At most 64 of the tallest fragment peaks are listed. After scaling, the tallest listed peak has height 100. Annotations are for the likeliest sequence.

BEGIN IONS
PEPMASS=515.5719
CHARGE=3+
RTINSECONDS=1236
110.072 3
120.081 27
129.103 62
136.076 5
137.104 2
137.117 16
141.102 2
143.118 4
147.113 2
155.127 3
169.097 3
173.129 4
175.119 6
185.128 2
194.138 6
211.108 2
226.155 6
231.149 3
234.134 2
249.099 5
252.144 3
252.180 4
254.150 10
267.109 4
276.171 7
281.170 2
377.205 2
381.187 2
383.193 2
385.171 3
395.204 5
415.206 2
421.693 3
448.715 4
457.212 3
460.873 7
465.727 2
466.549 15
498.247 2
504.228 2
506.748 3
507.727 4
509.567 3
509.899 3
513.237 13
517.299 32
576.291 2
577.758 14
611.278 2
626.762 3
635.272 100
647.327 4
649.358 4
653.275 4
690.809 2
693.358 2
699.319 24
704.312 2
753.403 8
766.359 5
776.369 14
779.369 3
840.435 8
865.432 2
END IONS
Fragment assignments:
* 175.119 = y1 +R
* 395.204 = y3 +YG
* 611.278 = y5 +SE
* 448.715 = y7++ +RE
* 513.237 = y8++ +E
* 577.758 = y9++ +E
* 635.272 = y10++ +D
* 699.319 = y11++ +K
* 466.549 = y11+++
* 276.171 = b2 +FK
* 504.228 = y8-H2O++
* 626.762 = y10-NH3++
* 690.809 = y11-NH3++
* 509.567 = precursor-H2O+++
* 509.899 = precursor-NH3+++
* 120.081 = imm F
* 136.076 = imm Y
Likeliest peptide: FKDEERESEYGR
Estimated confidence: confident
Modified residues: none
Share of listed intensity explained: 46%
Backbone bonds with an ion: 8 of 11
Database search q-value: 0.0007
Protein: V-type proton ATPase catalytic subunit A isoform 1 (Vha68-1, P48602)
Protein's organism: Drosophila melanogaster
Observed mass: 1543.694 Da

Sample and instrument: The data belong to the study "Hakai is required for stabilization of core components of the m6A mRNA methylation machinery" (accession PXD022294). The specimen is from Drosophila melanogaster. Recorded for this sample: strain: S2R+; material: cells; silac mix: Hakai knockdown (heavy) vs lacZ control knockdown (light), forward. Proteins were subjected to digestion with trypsin. Mass spectrometer Q Exactive Plus, fragmentation HCD.